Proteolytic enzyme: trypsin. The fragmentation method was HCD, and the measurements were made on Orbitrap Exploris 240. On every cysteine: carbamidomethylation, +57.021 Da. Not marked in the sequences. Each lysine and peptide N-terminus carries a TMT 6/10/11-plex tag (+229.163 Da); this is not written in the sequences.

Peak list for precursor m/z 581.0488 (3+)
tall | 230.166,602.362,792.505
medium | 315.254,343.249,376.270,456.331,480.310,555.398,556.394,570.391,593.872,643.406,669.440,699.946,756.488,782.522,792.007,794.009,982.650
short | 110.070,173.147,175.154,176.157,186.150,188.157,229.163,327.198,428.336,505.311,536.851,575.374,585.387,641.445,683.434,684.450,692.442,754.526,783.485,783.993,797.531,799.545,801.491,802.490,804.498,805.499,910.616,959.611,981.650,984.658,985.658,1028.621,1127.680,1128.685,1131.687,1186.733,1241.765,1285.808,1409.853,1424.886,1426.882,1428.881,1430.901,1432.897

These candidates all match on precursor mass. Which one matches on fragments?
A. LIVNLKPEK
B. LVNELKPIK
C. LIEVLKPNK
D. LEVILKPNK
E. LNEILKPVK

(A)
Matched b and y ions by option: 18 for A, 4 for B, 10 for C, 6 for D and 5 for E.

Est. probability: 99%
Fragment ions:
  376.270 y1
  505.311 y2
  602.362 y3
  959.611 y4
  480.310 y4(2+)
  536.851 y5(2+)
  1186.733 y6
  593.872 y6(2+)
  1285.808 y7
  643.406 y7(2+)
  699.946 y8(2+)
  343.249 b1
  456.331 b2
  555.398 b3
  669.440 b4
  782.522 b5
  570.391 b6(2+)
  683.434 b8(2+)
  315.254 a1
  428.336 a2
  641.445 a4
  754.526 a5
  575.374 p-NH3(3+)
  327.198 int IVN
  585.387 int NLK
  684.450 int VNLK
  230.166 cleaved tag